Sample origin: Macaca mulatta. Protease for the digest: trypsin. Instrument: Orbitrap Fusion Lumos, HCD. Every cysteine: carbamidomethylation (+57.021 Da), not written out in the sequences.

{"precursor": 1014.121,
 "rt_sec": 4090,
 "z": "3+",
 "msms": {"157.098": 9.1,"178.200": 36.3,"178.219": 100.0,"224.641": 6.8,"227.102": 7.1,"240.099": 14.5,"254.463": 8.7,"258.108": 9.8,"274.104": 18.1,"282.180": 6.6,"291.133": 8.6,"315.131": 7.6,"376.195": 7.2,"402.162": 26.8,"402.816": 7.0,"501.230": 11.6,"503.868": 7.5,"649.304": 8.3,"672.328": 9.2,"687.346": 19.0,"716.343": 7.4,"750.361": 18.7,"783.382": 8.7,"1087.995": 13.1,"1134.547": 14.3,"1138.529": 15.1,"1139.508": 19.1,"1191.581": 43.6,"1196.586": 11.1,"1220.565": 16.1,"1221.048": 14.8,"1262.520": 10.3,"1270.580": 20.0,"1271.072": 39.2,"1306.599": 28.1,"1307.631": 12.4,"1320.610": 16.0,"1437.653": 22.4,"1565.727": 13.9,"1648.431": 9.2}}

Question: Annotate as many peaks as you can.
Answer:
mz,ion
376.20,y3+
649.30,y5+
750.36,y6+
1134.55,y10+
1191.58,y11+
1306.60,y12+
1437.65,y13+
1565.73,y14+
783.38,y14++
1088.00,y19++
1138.53,y20++
1270.58,y22++
274.10,b3+
402.16,b4+
501.23,b5+
315.13,int. GEQ
1271.07,y22++ isotope

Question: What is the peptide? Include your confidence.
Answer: SGEQVTYTCATNYKMDGPSTVTCINSR
Match confidence: high, 99%

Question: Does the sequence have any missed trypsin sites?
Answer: Missed cleavage count: 1; located after K14.

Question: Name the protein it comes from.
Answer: Complement factor H (CFH, H9H3P6), residues 1010 to 1036; the same sequence is also encoded elsewhere (other genes: 1).

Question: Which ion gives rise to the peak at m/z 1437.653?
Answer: For m/z 1437.653, the assignment is y13+: the last 13 residues (MDGPSTVTCINSR), charge 1+.